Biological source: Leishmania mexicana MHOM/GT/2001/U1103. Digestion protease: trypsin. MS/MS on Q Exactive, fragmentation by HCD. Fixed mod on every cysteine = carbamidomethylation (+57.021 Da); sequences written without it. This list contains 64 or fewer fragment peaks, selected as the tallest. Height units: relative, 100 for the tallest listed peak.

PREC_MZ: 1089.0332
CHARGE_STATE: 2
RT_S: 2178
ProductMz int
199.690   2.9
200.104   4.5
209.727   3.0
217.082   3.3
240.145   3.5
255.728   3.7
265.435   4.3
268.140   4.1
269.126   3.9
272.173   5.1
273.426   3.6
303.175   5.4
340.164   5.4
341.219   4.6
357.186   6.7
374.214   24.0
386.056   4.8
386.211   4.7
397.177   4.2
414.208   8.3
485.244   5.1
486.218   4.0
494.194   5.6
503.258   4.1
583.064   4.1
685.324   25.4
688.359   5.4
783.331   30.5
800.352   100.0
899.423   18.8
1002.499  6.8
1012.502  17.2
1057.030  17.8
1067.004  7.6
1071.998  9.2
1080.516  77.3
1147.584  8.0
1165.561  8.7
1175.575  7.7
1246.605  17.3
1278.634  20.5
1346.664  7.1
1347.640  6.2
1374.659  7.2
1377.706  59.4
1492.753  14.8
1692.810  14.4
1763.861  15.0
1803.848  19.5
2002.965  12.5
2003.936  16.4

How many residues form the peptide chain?
Residues: 19.

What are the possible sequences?
RQEAAEDVLYAQQATEAQR
How sure: very strong, 99%

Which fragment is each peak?
- int AQ, 200.104
- b2-NH3, 268.140
- y2, 303.175
- y3-NH3, 357.186
- y3, 374.214
- a3, 386.211
- b3-NH3, 397.177
- b3, 414.208
- b4, 485.244
- y4, 503.258
- b6, 685.324
- b7-NH3, 783.331
- b7, 800.352
- b8, 899.423
- y9, 1002.499
- b9, 1012.502
- prec-NH3^2, 1080.516
- y10, 1165.561
- b10, 1175.575
- b11, 1246.605
- y11, 1278.634
- a12, 1346.664
- b12, 1374.659
- y12, 1377.706
- y13, 1492.753
- y15, 1692.810
- y16, 1763.861
- b16, 1803.848
- b18, 2002.965
- y18-NH3, 2003.936

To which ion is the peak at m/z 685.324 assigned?
The peak at m/z 685.324 belongs to b6, i.e. the first 6 residues (RQEAAE), charge 1+.

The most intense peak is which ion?
Peak m/z 800.352 -> b7: the first 7 residues (RQEAAED), charge 1+.

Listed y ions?
y2, y3, y4, y9, y10, y11, y12, y13, y15 and y16.

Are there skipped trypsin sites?
After R1; 1 in total.